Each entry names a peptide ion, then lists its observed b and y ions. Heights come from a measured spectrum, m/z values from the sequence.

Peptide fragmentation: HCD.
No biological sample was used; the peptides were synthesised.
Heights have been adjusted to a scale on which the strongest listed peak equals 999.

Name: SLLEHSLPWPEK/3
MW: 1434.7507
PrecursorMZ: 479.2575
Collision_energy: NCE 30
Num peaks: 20
147.113 170 y1
201.123 280 b2
276.155 90 y2
328.674 160 y5 2+
334.174 30 b6 2+
373.208 999 y3
439.243 30 b8 2+
497.261 599 y8 2+
559.287 100 y4
561.783 120 y9 2+
580.309 180 b5
618.325 579 y10 2+
656.340 470 y5
667.341 110 b6
674.867 80 y11 2+
769.424 90 y6
780.425 60 b7
856.456 260 y7
993.515 100 y8
1122.558 10 y9

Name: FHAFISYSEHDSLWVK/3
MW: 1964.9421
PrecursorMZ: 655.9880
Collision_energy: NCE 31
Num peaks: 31
147.113 280 y1
246.181 170 y2
285.135 999 b2
356.172 340 b3
432.261 80 y3
442.735 120 y7 2+
503.240 80 b4
507.256 10 y8 2+
545.345 20 y4
550.772 50 y9 2+
610.280 20 b10 2+
616.324 60 b5
667.794 30 b11 2+
675.820 140 y11 2+
703.356 40 b6
711.310 100 b12 2+
732.362 80 y12 2+
747.404 120 y6
767.852 40 b13 2+
805.896 70 y13 2+
841.415 160 y14 2+
860.891 10 b14 2+
866.420 20 b7
884.462 100 y7
1013.505 40 y8
1082.494 20 b9
1100.537 100 y9
1219.553 10 b10
1263.600 40 y10
1350.632 110 y11
1463.717 20 y12

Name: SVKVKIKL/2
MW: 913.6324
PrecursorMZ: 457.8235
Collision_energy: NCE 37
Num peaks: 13
132.102 280 y1
187.108 280 b2
260.197 999 y2
315.203 120 b3
364.773 280 y6 2+
373.281 240 y3
392.276 120 b7 2+
414.271 440 b4
501.376 440 y4
542.366 40 b5
600.444 519 y5
655.450 160 b6
728.539 639 y6

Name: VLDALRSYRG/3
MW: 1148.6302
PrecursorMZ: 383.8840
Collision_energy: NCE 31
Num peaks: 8
213.160 30 b2
319.672 20 y5 2+
376.214 20 y6 2+
395.204 20 y3
411.733 629 y7 2+
469.246 929 y8 2+
482.236 80 y4
525.788 999 y9 2+

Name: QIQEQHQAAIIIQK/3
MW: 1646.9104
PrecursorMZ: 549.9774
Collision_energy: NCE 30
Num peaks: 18
147.113 999 y1
242.150 659 b2
275.171 509 y2
382.688 70 b6 2+
388.255 569 y3
482.236 130 b8 2+
501.340 579 y4
511.311 460 y9 2+
517.754 170 b9 2+
575.341 80 y10 2+
614.424 350 y5
639.862 390 y11 2+
685.461 420 y6
687.380 140 b12 2+
703.891 579 y12 2+
756.498 549 y7
760.433 170 y13 2+
884.556 320 y8

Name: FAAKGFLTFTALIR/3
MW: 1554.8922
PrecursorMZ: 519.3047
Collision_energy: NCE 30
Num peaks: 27
175.119 120 y1
219.113 140 b2
287.190 40 y5 2+
288.203 110 y2
290.150 20 b3
311.671 20 b6 2+
360.724 20 y6 2+
368.213 20 b7 2+
401.287 330 y3
418.245 20 b4
418.737 40 b8 2+
472.324 649 y4
475.266 30 b5
492.271 30 b9 2+
542.795 30 b10 2+
573.372 999 y5
622.335 140 b6
633.882 30 y11 2+
669.401 60 y12 2+
704.919 30 y13 2+
720.440 470 y6
735.419 200 b7
821.488 170 y7
836.466 220 b8
934.572 20 y8
983.535 50 b9
1138.662 40 y10

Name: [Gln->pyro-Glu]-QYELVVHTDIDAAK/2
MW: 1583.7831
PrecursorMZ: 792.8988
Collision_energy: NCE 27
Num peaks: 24
147.113 370 y1
218.150 200 y2
275.103 110 b2
289.187 230 y3
404.145 699 b3
404.214 120 y4
435.719 190 y8 2+
485.254 210 y9 2+
517.229 999 b4
517.298 160 y5
534.788 180 y10 2+
591.330 160 y11 2+
616.298 849 b5
632.325 140 y6
655.851 70 y12 2+
715.366 140 b6
733.373 519 y7
852.425 260 b7
870.432 979 y8
953.473 80 b8
969.500 909 y9
1296.611 280 b11
1367.648 220 b12
1438.685 160 b13

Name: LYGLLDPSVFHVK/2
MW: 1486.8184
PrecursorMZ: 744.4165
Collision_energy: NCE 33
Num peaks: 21
147.113 40 y1
246.181 60 y2
277.155 340 b2
334.176 999 b3
383.240 210 y3
407.235 80 y7 2+
447.260 150 b4
464.748 20 y8 2+
530.309 170 y4
560.344 20 b5
606.343 20 y11 2+
629.377 40 y5
675.371 30 b6
687.874 10 y12 2+
716.409 40 y6
813.462 839 y7
928.489 260 y8
1041.573 210 y9
1154.657 20 y10
1211.678 170 y11
1374.742 10 y12

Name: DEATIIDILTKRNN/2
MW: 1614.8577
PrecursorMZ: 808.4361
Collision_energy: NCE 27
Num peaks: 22
245.077 470 b2
316.114 411 b3
403.205 294 y3
417.162 705 b4
530.246 353 b5
543.817 235 y9 2+
600.359 235 y10 2+
632.347 470 y5
643.330 411 b6
650.883 411 y11 2+
685.388 176 b12 2+
686.401 470 y12 2+
742.409 235 b13 2+
745.432 529 y6
750.923 411 y13 2+
758.357 294 b7
858.516 646 y7
871.441 118 b8
973.543 881 y8
1086.627 999 y9
1199.711 235 y10
1300.758 118 y11

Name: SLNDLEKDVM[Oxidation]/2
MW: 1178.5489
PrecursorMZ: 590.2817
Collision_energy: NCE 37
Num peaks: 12
166.053 999 y1
201.123 819 b2
265.122 210 y2
315.166 130 b3
430.193 170 b4
508.244 639 y4
637.286 569 y5
672.320 90 b6
750.370 360 y6
865.397 250 y7
915.442 390 b8
979.440 310 y8

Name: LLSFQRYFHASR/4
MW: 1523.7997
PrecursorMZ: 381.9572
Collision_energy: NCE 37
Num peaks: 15
175.119 719 y1
227.175 50 b2
235.627 270 y4 2+
262.151 340 y2
309.161 70 y5 2+
333.188 999 y3
404.540 20 y9 3+
468.744 130 y7 2+
470.247 809 y4
471.246 170 y11 3+
532.773 460 y8 2+
606.307 390 y9 2+
617.315 290 y5
649.823 639 y10 2+
780.379 350 y6

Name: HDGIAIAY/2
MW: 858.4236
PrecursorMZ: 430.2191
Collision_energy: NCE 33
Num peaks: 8
182.081 929 y1
253.093 230 b2
253.118 240 y2
310.115 140 b3
423.199 320 b4
494.236 999 b5
607.320 330 b6
678.357 80 b7

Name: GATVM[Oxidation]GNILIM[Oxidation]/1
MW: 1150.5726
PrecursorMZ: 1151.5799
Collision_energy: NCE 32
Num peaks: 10
166.053 500 y1
230.114 229 b3
279.137 999 y2
329.182 333 b4
392.221 187 y3
476.217 208 b5
533.239 177 b6
647.282 260 b7
760.366 968 b8
873.450 531 b9